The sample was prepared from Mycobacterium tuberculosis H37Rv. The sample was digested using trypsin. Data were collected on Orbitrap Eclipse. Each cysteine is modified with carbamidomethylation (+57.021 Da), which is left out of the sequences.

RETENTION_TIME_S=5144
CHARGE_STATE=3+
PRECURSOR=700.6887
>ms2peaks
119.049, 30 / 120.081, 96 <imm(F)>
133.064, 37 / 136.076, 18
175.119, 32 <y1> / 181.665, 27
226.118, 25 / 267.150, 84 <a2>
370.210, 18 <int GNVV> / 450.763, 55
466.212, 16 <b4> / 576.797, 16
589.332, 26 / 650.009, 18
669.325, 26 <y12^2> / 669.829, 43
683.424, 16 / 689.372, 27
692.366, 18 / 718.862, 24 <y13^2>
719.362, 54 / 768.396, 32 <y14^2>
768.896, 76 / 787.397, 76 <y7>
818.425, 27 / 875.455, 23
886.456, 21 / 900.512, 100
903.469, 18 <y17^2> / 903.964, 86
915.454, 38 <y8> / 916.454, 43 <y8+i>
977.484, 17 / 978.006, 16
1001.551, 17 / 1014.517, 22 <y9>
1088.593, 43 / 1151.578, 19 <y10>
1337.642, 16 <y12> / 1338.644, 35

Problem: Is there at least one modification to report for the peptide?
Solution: None.

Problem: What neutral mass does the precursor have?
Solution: Evaluating 3 × (m/z − 1.00728) gives 2099.044 Da.

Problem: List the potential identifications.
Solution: FFGNVVVGEHVQPGELSER - confident